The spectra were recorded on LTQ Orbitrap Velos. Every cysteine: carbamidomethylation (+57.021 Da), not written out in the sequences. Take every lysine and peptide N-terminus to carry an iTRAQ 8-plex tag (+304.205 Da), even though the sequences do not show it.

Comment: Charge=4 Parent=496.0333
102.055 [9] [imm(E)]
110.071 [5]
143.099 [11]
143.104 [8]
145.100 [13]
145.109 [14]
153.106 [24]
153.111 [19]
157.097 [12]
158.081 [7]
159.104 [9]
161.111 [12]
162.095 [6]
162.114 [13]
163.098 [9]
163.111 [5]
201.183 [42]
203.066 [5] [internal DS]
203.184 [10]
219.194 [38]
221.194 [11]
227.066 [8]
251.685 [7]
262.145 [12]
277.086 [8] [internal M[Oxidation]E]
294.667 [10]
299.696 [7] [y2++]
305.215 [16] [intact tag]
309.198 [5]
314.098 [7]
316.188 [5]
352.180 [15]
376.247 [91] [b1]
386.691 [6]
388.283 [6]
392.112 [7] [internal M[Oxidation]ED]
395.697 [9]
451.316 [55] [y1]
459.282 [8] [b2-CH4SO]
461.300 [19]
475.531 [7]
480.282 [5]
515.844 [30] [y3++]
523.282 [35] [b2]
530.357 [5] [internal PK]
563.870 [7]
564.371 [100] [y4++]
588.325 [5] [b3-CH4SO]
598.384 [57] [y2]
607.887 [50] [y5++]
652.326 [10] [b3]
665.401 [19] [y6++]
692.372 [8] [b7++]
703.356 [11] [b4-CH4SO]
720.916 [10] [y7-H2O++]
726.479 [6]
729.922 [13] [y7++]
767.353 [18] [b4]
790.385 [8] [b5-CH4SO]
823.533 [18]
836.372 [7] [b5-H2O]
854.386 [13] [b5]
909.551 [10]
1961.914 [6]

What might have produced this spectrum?
1. AM[Oxidation]EDSPKFK (prob. 99%)

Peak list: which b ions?
b1, b2, b3, b4, b5 and b7.

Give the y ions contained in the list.
y1, y2, y3, y4, y5, y6 and y7.

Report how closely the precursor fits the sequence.
The error is -3.9 ppm, given a calculated m/z of 496.0352.